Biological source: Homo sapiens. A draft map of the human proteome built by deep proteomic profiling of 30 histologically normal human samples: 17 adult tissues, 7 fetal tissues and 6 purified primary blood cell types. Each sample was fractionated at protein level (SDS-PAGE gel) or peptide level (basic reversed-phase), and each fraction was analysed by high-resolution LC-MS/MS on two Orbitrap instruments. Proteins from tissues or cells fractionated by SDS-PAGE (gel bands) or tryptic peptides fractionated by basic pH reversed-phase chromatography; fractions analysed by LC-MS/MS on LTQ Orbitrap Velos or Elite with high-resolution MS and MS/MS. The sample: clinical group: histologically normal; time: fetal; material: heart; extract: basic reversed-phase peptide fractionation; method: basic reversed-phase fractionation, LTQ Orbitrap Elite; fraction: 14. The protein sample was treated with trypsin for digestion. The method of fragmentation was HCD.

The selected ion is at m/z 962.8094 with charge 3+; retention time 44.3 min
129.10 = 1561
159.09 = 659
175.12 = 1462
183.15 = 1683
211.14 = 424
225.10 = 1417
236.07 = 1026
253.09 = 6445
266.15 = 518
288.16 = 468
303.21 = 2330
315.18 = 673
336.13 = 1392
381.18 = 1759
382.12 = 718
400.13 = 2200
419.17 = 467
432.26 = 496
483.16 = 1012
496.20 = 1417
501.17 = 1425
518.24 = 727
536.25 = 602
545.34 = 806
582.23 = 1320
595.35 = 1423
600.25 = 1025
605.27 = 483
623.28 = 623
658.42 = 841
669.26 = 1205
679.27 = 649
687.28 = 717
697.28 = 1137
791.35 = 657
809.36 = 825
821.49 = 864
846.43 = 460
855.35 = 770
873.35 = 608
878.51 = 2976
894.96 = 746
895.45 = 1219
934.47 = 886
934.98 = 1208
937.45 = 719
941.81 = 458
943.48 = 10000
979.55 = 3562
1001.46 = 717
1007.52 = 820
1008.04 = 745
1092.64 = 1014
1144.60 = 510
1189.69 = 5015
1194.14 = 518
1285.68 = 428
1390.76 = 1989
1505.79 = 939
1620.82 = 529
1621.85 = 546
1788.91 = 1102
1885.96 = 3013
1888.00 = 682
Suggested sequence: DHM(ox)TVSWKPPADDGGSPITGYLLEKR
Confidence in the match: 99%
Modifications: oxidation on M3; Formula: C127H196N34O41S; Theoretical neutral mass: 2885.4018 Da; Precursor error: +1.6 ppm; Protein match: Titin (TTN, Q8WZ42); Position in protein: 20429-20454; Organism: Homo sapiens; Observed mass: 2885.406 Da
Peak assignments: {"175.12": "y1", "303.21": "y2", "432.26": "y3", "545.34": "y4", "658.42": "y5", "821.49": "y6", "878.51": "y7", "979.55": "y8", "1092.64": "y9", "1189.69": "y10", "595.35": "y10^2+", "1390.76": "y13", "1505.79": "y14", "1620.82": "y15", "846.43": "y16^2+", "1788.91": "y17", "894.96": "y17^2+", "1885.96": "y18", "943.48": "y18^2+", "1007.52": "y19^2+", "253.09": "b2", "400.13": "b3", "501.17": "b4", "600.25": "b5", "687.28": "b6", "873.35": "b7", "1001.46": "b8", "934.47": "y18-H2O^2+", "934.98": "y18-NH3^2+", "336.13": "b3-CH4SO", "382.12": "b3-H2O", "483.16": "b4-H2O", "536.25": "b5-CH4SO", "582.23": "b5-H2O", "623.28": "b6-CH4SO", "669.26": "b6-H2O", "809.36": "b7-CH4SO", "855.35": "b7-H2O", "937.45": "b8-CH4SO", "225.10": "a2", "183.15": "internal PI-CO", "211.14": "internal PI", "266.15": "internal PPA", "288.16": "internal TVS", "315.18": "internal WK", "381.18": "internal PPAD", "496.20": "internal PPADD", "159.09": "W immonium"}